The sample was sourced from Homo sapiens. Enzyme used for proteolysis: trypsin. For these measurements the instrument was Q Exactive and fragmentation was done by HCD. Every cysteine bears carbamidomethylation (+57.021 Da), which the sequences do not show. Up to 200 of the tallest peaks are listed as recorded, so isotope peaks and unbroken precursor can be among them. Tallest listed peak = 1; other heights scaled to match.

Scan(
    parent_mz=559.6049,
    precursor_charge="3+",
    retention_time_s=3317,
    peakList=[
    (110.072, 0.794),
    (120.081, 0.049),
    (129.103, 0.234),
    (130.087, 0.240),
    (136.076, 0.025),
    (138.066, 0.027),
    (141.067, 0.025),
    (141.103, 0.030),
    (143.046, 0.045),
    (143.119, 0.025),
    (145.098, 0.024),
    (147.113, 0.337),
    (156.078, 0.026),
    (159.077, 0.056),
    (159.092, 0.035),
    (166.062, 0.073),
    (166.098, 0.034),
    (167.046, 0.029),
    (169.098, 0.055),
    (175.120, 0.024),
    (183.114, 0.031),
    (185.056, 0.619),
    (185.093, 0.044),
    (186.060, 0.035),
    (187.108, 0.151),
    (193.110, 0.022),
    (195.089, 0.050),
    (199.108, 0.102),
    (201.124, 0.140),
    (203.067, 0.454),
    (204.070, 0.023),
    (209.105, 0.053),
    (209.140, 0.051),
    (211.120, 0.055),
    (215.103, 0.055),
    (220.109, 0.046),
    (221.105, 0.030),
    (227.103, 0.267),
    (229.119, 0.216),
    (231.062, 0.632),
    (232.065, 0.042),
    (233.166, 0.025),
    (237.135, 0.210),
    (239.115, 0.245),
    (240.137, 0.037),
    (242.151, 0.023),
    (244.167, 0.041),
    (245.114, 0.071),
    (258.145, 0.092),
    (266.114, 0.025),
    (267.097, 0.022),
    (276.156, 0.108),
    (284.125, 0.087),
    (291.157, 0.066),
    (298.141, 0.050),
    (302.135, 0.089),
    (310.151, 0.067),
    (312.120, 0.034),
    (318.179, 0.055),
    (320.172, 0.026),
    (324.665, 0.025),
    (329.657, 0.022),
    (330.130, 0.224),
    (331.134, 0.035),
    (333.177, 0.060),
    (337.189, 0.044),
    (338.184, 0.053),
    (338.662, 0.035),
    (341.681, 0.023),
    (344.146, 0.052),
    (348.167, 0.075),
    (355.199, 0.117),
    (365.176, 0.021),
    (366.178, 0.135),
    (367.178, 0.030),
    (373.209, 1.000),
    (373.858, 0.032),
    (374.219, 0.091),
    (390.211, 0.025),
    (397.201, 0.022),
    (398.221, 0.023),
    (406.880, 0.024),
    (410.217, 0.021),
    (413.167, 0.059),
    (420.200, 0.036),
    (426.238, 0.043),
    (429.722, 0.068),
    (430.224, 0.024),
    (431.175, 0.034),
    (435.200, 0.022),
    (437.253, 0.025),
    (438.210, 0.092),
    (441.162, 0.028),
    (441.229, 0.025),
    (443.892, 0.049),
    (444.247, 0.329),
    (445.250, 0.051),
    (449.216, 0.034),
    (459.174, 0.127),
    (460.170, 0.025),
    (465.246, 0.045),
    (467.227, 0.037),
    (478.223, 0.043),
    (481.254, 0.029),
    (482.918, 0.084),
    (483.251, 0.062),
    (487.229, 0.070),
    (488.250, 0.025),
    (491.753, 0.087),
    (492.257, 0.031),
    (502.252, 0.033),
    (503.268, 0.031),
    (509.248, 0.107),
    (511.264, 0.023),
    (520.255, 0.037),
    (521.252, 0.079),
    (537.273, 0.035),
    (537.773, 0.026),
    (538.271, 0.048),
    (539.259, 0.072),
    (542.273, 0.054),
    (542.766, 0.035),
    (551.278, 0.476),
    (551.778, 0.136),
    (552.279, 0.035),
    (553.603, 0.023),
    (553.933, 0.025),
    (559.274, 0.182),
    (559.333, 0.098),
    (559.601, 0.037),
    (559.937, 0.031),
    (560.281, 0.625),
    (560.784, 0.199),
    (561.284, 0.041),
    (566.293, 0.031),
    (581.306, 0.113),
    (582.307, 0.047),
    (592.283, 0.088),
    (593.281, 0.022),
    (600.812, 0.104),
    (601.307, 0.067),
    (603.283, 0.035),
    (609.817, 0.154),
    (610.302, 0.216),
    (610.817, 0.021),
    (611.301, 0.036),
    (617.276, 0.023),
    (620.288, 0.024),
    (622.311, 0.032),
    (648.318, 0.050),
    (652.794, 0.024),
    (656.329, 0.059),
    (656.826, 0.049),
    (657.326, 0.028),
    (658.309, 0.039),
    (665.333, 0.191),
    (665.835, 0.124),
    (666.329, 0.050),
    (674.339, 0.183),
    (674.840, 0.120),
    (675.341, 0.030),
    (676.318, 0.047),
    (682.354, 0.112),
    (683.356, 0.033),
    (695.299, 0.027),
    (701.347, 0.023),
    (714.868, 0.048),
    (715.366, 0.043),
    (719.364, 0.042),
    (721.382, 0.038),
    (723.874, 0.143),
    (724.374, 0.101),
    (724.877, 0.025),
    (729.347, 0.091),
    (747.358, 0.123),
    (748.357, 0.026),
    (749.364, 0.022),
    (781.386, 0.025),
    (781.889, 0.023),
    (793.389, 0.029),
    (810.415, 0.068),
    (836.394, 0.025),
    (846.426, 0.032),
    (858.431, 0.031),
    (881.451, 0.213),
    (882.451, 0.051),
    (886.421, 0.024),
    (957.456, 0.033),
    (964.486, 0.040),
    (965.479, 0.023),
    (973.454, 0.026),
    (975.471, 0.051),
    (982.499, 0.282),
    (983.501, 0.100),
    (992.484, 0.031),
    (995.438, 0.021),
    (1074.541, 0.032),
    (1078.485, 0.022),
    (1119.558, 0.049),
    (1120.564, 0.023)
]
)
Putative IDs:
- DDVEVHTAQTHAPEK - secure, 99%
Molecular formula: C70H109N21O27; Monoisotopic mass: 1675.7802 Da; Mass error: +7.6 ppm; Matched intensity: 64%; Backbone bonds with an ion: 14 of 14; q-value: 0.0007; Measured neutral mass: 1675.793 Da; Termini: one end was not made by the enzyme
Annotation:
  110.072 imm. H
  129.103 y(1)-18
  130.087 y(1)-17
  141.103 int AP-28
  147.113 y(1)
  169.098 int AP
  187.108 y(3)^2
  199.108 int PE-28
  201.124 int VE-28
  203.067 a(2)
  204.070 a(2)+i
  209.105 int HA
  209.140 int VH-28
  211.120 int HT-28
  215.103 int DV
  221.105 int HT-18
  227.103 int PE
  229.119 int VE
  231.062 b(2)
  232.065 b(2)+i
  237.135 int VH
  239.115 int HT
  258.145 y(2)-18
  276.156 y(2)
  291.157 y(5)^2
  298.141 int APE
  302.135 a(3)
  310.151 int HTA
  312.120 b(3)-18
  320.172 int VHT-18
  330.130 b(3)
  331.134 b(3)+i
  338.184 int VHT
  341.681 y(6)^2
  344.146 int DVE
  348.167 int EVH-18
  355.199 y(3)-18
  366.178 int EVH
  367.178 int EVH+i
  373.209 y(3)
  397.201 y(7)-17^2
  426.238 y(4)-18
  435.200 int HAPE
  438.210 int HTAQ
  441.162 b(4)-18
  441.229 y(8)^2
  444.247 y(4)
  445.250 y(4)+i
  459.174 b(4)
  465.246 int VEVH
  467.227 int EVHT
  482.918 y(13)^3
  483.251 y(13)^3+i
  491.753 y(9)^2
  492.257 y(9)^2+i
  551.278 y(10)-18^2
  551.778 y(10)-18^2+i
  552.279 y(10)-18^2+2i
  553.603 parent-18^3
  553.933 parent-18^3+i
  559.601 parent^3
  559.937 parent^3+i
  581.306 y(5)
  582.307 y(5)+i
  600.812 y(11)-18^2
  609.817 y(11)^2
  617.276 b(11)^2
  652.794 b(12)^2
  665.333 y(6)-17
  674.339 y(12)^2
  674.840 y(12)^2+i
  675.341 y(12)^2+2i
  682.354 y(6)
  683.356 y(6)+i
  695.299 b(6)
  714.868 y(13)-18^2
  715.366 y(13)-18^2+i
  723.874 y(13)^2
  724.374 y(13)^2+i
  724.877 y(13)^2+2i
  781.386 y(14)^2
  781.889 y(14)^2+i
  793.389 y(7)-17
  810.415 y(7)
  881.451 y(8)
  882.451 y(8)+i
  964.486 y(9)-18
  982.499 y(9)
  983.501 y(9)+i
  995.438 b(9)
  1078.485 b(10)-18
  1119.558 y(10)
  1120.564 y(10)+i